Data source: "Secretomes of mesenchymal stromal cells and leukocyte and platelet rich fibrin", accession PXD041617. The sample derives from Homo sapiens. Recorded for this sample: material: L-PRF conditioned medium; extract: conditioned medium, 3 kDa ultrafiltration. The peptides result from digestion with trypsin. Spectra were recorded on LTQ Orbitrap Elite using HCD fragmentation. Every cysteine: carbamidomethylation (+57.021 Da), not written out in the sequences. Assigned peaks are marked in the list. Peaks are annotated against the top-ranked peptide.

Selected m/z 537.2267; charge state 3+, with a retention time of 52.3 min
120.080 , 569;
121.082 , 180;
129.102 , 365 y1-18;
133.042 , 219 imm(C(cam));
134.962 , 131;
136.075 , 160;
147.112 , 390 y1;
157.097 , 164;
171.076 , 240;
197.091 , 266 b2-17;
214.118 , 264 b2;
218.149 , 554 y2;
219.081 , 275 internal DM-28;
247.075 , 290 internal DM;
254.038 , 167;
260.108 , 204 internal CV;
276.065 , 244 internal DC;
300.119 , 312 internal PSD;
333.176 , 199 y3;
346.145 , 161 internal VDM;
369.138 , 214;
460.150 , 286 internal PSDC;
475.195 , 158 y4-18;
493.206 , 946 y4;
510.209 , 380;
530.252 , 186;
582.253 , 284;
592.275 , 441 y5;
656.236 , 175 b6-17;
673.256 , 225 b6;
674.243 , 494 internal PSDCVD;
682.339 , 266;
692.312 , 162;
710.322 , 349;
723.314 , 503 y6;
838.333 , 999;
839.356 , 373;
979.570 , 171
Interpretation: VNPSDCVDMVCDAK
Confidence in the match: 99%
Molecular formula: C63H104N18O25S3 | Precursor mass error: +0.0 ppm | Bonds covered: 8 of 13 | Source protein: Fibrocystin-L (PKHD1L1, Q86WI1) | Residues: 3667-3680 | Species: Homo sapiens | Measured neutral mass: 1608.658 Da | Order not fixed by the main ion series: V1-N2, P3-C6, V7-D8